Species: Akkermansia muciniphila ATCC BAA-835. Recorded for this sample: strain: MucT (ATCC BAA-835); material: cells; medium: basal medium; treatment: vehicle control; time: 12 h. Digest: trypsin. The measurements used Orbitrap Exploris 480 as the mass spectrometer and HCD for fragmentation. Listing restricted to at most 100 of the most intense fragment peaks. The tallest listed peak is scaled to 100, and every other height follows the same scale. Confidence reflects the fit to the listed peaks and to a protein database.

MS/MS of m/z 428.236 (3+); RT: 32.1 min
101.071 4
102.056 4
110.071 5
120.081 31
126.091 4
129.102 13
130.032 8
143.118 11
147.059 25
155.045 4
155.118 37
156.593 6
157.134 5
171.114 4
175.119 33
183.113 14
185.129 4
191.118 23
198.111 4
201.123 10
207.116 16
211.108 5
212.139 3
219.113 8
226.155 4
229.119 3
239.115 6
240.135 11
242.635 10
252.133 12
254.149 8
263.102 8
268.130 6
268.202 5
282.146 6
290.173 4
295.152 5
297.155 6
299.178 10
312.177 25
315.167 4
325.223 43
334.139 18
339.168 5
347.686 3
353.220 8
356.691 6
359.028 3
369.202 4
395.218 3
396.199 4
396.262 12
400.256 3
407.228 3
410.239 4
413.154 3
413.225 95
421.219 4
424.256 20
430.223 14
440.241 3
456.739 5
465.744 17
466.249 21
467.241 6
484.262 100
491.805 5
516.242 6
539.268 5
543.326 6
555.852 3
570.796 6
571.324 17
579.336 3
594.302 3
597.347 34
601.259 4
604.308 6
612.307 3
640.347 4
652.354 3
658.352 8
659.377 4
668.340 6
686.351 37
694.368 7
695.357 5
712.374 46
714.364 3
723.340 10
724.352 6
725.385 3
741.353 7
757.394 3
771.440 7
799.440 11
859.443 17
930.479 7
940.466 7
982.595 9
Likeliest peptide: GLS[Dehydrated]IAFDLATHR
Certainty: 0.85
Explained intensity: 79% | Bond coverage: 10 of 11 | From protein: methylmalonyl-CoA mutase (Amuc_1983, B2UNS8) | Organism: Akkermansia muciniphila | Observed mass: 1281.686 Da
Explained peaks:
ion	m/z
y1	175.119
y2	312.177
y2++	156.593
y3	413.225
y3++	207.116
y4	484.262
y4++	242.635
y5	597.347
y5++	299.178
y6	712.374
y6++	356.691
y7	859.443
y7++	430.223
y8	930.479
y8++	465.744
b2	171.114
b3	240.135
b4	353.220
b5	424.256
b6	571.324
b7	686.351
b8	799.440
y2-NH3	295.152
y3-H2O	395.218
y3-NH3	396.199
y3-H2O++	198.111
y4-H2O	466.249
y4-NH3	467.241
y5-H2O	579.336
y5-H2O++	290.173
y6-H2O	694.368
y6-H2O++	347.686
y7-H2O++	421.219
y8-H2O++	456.739
b7-H2O	668.340
a2	143.118
a3	212.139
a4	325.223
a5	396.262
a6	543.326
a7	658.352
a8	771.440
int. LS[Dehydrated]-CO	155.118
int. IA-CO	157.134
int. LS[Dehydrated]	183.113
int. IA	185.129
int. AF-CO	191.118
int. DL-CO	201.123
int. AF	219.113
int. DL	229.119
int. TH	239.115
int. S[Dehydrated]IA	254.149
int. FD	263.102
int. AFD	334.139
imm(H)	110.071
imm(F)	120.081